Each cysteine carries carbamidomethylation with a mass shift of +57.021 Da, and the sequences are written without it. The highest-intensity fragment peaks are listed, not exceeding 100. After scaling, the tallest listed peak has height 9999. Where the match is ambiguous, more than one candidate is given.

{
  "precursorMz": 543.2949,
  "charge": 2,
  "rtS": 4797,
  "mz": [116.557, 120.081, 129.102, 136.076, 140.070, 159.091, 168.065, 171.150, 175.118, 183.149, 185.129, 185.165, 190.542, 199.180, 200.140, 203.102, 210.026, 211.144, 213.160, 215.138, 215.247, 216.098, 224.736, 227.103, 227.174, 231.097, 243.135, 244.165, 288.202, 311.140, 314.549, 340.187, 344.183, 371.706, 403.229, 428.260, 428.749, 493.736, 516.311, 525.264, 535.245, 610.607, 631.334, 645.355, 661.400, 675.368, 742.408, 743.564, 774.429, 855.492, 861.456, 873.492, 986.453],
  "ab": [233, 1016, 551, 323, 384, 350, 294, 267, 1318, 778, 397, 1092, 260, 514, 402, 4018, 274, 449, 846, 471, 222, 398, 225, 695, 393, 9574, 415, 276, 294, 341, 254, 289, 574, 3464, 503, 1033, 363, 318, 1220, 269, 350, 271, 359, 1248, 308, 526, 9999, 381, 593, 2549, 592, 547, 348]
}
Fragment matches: y1 at 175.118, int. LP-28 at 183.149, int. LL-28 at 199.180, a2 at 203.102, int. LP at 211.144, int. EL-28 at 215.138, int. PE at 227.103, int. LL at 227.174, b2 at 231.097, int. EL at 243.135, int. ELP at 340.187, b3 at 344.183, y6(2+) at 371.706, y3 at 403.229, y4 at 516.311, y5 at 645.355, y6 at 742.408, y7 at 855.492
Best candidate: TELPELLDR
Confidence: near certain, 99%
Modified residues: none
Formula: C47H80N12O17
Precursor mass error: -1.1 ppm
Intensity explained: 72%
Bonds covered: 6 of 8
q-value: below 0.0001
Neutral mass: 1084.575 Da
Order not fixed by the main ion series: T1-E2, L7-D8

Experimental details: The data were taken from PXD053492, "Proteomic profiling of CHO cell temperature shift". Derived from Cricetulus griseus. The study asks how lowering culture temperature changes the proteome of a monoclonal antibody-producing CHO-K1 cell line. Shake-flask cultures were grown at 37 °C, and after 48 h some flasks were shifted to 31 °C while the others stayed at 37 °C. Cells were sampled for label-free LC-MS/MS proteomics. The sample: strain: CHO-K1 (monoclonal antibody producing); material: cells; medium: SFM-II; treatment: temperature shift to 31 °C. The proteins underwent trypsin digestion. Instrument: Orbitrap Eclipse; fragmentation: HCD.